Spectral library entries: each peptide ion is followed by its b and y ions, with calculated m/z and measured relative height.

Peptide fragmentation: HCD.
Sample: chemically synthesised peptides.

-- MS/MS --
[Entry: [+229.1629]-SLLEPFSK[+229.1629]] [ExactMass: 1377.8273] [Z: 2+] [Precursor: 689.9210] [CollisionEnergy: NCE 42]
idx  Product m/z  height [%]  Annotation
1  317.202  61  b1
2  354.218  1  y4++
3  376.276  24  y1
4  430.286  69  b2
5  463.308  29  y2
6  543.370  56  b3
7  610.376  11  y3
8  672.413  60  b4
9  707.429  100  y4
10  769.466  5  b5
11  836.472  14  y5
12  916.534  4  b6
13  949.556  9  y6
14  1003.566  2  b7
15  1062.640  4  y7

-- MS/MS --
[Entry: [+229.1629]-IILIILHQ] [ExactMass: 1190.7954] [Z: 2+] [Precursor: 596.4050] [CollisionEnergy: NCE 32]
idx  Product m/z  height [%]  Annotation
1  147.076  18  y1
2  284.135  90  y2
3  343.254  11  b1
4  397.219  14  y3
5  456.338  10  b2
6  510.303  4  y4
7  523.370  28  b7++
8  569.422  29  b3
9  682.506  76  b4
10  795.591  100  b5
11  849.556  3  y7
12  908.675  83  b6

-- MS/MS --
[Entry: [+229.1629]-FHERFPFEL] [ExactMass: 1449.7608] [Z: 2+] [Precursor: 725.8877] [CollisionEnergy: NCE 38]
idx  Product m/z  height [%]  Annotation
1  132.102  7  y1
2  261.145  4  y2
3  377.239  63  b1
4  400.224  100  b4++
5  408.213  7  y3
6  473.758  20  b5++
7  505.266  29  y4
8  514.298  41  b2
9  522.285  21  b6++
10  537.772  8  y8++
11  595.819  38  b7++
12  643.340  42  b3
13  652.334  20  y5
14  660.340  76  b8++
15  799.441  13  b4
16  808.435  44  y6
17  937.478  23  y7
18  1074.537  58  y8

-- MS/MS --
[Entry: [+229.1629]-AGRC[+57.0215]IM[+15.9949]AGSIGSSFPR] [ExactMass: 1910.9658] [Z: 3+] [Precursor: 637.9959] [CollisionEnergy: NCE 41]
idx  Product m/z  height [%]  Annotation
1  120.081  100  immonium F
2  175.119  71  y1
3  257.669  49  b3++
4  272.172  52  y2
5  301.207  14  b1
6  337.684  32  b4++
7  358.229  14  b2
8  419.240  20  y3
9  467.744  6  b6++
10  506.272  26  y4
11  514.330  17  b3
12  575.289  20  b9++
13  593.304  17  y5
14  650.326  94  y6
15  660.342  12  b11++
16  674.361  8  b4
17  703.858  9  b12++
18  763.410  29  y7
19  850.442  20  y8
20  907.463  55  y9
21  978.500  43  y10
22  1062.539  23  b8

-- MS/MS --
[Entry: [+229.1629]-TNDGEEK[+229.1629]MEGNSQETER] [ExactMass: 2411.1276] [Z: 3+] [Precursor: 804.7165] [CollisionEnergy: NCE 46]
idx  Product m/z  height [%]  Annotation
1  175.119  100  y1
2  304.162  12  y2
3  331.218  27  b1
4  405.209  29  y3
5  445.261  18  b2
6  534.252  9  y4
7  560.288  74  b3
8  616.830  20  b7++
9  617.309  22  b4
10  662.310  8  y5
11  682.350  9  b8++
12  746.352  29  b5
13  746.871  9  b9++
14  749.342  12  y6
15  769.378  2  y11++
16  775.382  9  b10++
17  832.404  10  b11++
18  833.899  3  y12++
19  863.385  6  y7
20  875.394  23  b6
21  875.920  4  b12++
22  920.407  36  y8
23  926.931  3  y14++
24  939.949  3  b13++
25  1004.470  3  b14++
26  1049.449  13  y9
27  1180.490  14  y10

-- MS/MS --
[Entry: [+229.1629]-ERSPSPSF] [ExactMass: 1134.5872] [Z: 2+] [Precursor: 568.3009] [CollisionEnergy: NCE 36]
idx  Product m/z  height [%]  Annotation
1  166.086  33  y1
2  253.118  24  y2
3  350.171  100  y3
4  359.213  16  b1
5  393.719  49  b5++
6  437.203  9  y4
7  442.245  11  b6++
8  485.761  62  b7++
9  515.314  22  b2
10  602.346  22  b3
11  699.399  9  b4
12  777.389  18  y7
13  786.431  49  b5

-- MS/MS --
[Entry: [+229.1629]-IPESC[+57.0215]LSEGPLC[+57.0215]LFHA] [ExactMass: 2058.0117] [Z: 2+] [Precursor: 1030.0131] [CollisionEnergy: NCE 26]
idx  Product m/z  height [%]  Annotation
1  227.114  59  y2
2  343.254  100  b1
3  374.182  20  y3
4  487.266  7  y4
5  569.350  8  b3
6  647.297  7  y5
7  816.412  5  b5
8  858.890  10  y15++
9  914.455  18  y8
10  929.496  11  b6
11  985.489  42  b15++
12  1145.571  18  b8
13  1202.592  10  b9
14  1412.729  6  b11
15  1716.772  12  y15

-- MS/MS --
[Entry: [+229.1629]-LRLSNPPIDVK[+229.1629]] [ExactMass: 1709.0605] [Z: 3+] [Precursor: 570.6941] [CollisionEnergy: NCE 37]
idx  Product m/z  height [%]  Annotation
1  250.181  10  b2++
2  306.723  2  b3++
3  343.254  4  b1
4  350.239  8  b4++
5  376.276  41  y1
6  400.758  20  y5++
7  407.261  74  b5++
8  449.284  90  y6++
9  455.787  100  b6++
10  475.344  81  y2
11  499.355  3  b2
12  504.314  33  b7++
13  560.856  19  b8++
14  590.371  67  y3
15  612.439  2  b3
16  618.369  89  b9++
17  667.903  5  b10++
18  684.414  3  y10++
19  699.471  5  b4
20  703.455  26  y4
21  800.508  47  y5
22  813.514  46  b5
23  897.561  25  y6
24  910.567  1  b6
25  1011.604  1  y7
26  1098.636  1  y8
27  1120.704  2  b8
28  1235.731  8  b9
29  1334.799  1  b10

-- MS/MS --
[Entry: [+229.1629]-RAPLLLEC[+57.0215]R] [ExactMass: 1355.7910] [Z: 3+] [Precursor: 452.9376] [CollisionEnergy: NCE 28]
idx  Product m/z  height [%]  Annotation
1  175.119  43  y1
2  193.639  25  b1++
3  229.158  23  b2++
4  277.684  5  b3++
5  289.142  11  y4++
6  334.226  25  b4++
7  335.150  93  y2
8  345.684  4  y5++
9  386.271  3  b1
10  390.768  45  b5++
11  450.752  2  y7++
12  464.192  25  y3
13  511.832  100  b7++
14  577.276  29  y4
15  591.847  13  b8++
16  667.445  3  b4
17  690.360  17  y5
18  803.444  3  y6
19  900.497  7  y7
20  971.534  2  y8

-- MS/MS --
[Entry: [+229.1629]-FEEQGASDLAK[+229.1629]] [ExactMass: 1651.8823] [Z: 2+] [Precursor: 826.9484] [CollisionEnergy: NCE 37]
idx  Product m/z  height [%]  Annotation
1  376.276  84  y1
2  377.239  52  b1
3  447.313  45  y2
4  506.281  66  b2
5  560.397  100  y3
6  635.324  60  b3
7  675.424  19  y4
8  762.456  32  y5
9  763.382  34  b4
10  820.404  31  b5
11  833.493  13  y6
12  890.514  44  y7
13  891.441  29  b6
14  978.473  14  b7
15  1018.573  17  y8
16  1093.500  95  b8
17  1147.616  17  y9
18  1206.584  21  b9
19  1276.658  17  y10
20  1277.621  36  b10

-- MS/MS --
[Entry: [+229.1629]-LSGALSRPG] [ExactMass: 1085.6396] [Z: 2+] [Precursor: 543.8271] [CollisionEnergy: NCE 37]
idx  Product m/z  height [%]  Annotation
1  329.193  34  y3
2  343.254  40  b1
3  416.225  16  y4
4  430.286  14  b2
5  487.308  26  b3
6  529.309  27  y5
7  558.345  98  b4
8  600.346  9  y6
9  657.368  26  y7
10  671.429  90  b5
11  744.400  100  y8
12  758.461  87  b6

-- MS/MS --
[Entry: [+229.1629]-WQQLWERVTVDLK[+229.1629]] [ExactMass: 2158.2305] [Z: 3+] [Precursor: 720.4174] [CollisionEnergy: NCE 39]
idx  Product m/z  height [%]  Annotation
1  376.276  67  y1
2  416.250  25  b1
3  489.360  100  y2
4  530.340  12  y7++
5  544.308  29  b2
6  604.387  30  y3
7  628.841  14  b7++
8  672.367  46  b3
9  678.375  4  b8++
10  687.901  4  y9++
11  703.455  16  y4
12  728.899  6  b9++
13  744.443  7  y10++
14  778.433  4  b10++
15  785.451  51  b4
16  804.503  28  y5
17  808.472  6  y11++
18  835.946  52  b11++
19  872.501  13  y12++
20  892.488  5  b12++
21  903.571  19  y6
22  971.530  18  b5
23  1100.573  14  b6
24  1256.674  7  b7
25  1374.794  2  y9
26  1670.885  4  b11

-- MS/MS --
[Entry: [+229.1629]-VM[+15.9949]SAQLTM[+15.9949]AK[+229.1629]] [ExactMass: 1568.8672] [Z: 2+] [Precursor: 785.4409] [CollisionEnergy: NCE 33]
idx  Product m/z  height [%]  Annotation
1  329.239  100  b1
2  376.276  67  y1
3  447.313  33  y2
4  476.274  17  b2
5  634.343  17  b4
6  695.396  17  y4
7  762.402  33  b5
8  875.486  17  b6

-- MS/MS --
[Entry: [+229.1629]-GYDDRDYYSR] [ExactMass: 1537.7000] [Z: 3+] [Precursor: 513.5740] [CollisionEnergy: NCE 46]
idx  Product m/z  height [%]  Annotation
1  175.119  100  y1
2  262.151  30  y2
3  287.192  45  b1
4  418.709  7  b5++
5  425.214  43  y3
6  430.206  32  y6++
7  450.255  33  b2
8  476.222  35  b6++
9  487.720  26  y7++
10  557.754  6  b7++
11  565.282  73  b3
12  588.278  62  y4
13  626.765  2  y9++
14  680.309  31  b4
15  703.305  39  y5